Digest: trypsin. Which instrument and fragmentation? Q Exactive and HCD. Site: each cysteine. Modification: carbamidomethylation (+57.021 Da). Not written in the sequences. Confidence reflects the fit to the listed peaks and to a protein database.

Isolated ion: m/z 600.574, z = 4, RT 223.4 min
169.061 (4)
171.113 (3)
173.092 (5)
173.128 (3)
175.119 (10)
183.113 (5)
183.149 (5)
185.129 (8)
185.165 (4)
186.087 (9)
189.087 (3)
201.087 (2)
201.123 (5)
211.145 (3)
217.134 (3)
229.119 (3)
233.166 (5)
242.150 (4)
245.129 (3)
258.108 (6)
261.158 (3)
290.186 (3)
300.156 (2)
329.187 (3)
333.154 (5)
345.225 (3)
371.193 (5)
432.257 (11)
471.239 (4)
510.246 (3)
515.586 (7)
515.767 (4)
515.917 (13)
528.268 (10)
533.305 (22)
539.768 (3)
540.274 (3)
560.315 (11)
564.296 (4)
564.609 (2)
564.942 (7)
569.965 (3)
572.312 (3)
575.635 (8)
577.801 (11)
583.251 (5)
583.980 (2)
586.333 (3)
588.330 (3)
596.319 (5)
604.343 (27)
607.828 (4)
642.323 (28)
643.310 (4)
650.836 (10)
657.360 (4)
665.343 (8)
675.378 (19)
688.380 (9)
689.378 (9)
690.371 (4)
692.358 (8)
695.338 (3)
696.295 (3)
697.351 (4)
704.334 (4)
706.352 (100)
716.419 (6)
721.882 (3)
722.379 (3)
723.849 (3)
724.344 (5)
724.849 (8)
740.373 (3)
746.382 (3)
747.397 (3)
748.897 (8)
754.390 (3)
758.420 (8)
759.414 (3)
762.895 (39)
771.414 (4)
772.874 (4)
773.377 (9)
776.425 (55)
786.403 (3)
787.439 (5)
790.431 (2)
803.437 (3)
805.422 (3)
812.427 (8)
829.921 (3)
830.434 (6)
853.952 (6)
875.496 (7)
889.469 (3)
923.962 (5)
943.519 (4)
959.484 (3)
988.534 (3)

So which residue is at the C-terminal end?
R, arginine.

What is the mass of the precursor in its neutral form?
2398.267 Da, where the mass equals 4 times (m/z − 1.00728).

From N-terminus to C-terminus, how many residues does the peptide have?
Peptide length = 22 residues.

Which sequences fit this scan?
{"FRDLAISHDVEQIVTAATSAVR": "very strong"}

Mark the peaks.
171.11 = int. AV; 173.09 = int. TA; 173.13 = int. IS-28; 175.12 = y1; 183.11 = int. IS-18; 185.13 = int. LA; 189.09 = int. TS; 201.12 = int. IS; 229.12 = int. DL; 242.15 = int. QI; 258.11 = int. EQ; 300.16 = int. DLA; 329.19 = y7-18(2+); 345.23 = y3; 371.19 = int. EQI; 432.26 = y4; 471.24 = b12(3+); 528.27 = b9(2+); 533.31 = y5; 575.64 = b15(3+); 577.80 = b10(2+); 586.33 = y6-18; 596.32 = prec-17(4+); 604.34 = y6; 642.32 = b11(2+); 675.38 = y7; 697.35 = b12-18(2+); 706.35 = b12(2+); 721.88 = y14-17(2+); 722.38 = y14-17(2+)+i; 758.42 = y8-18; 762.90 = b13(2+); 776.43 = y8; 803.44 = b7; 812.43 = b14(2+); 853.95 = b15-18(2+); 875.50 = y9; 889.47 = b16-18(2+)

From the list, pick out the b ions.
b7, b9, b10, b11, b12, b13, b14 and b15.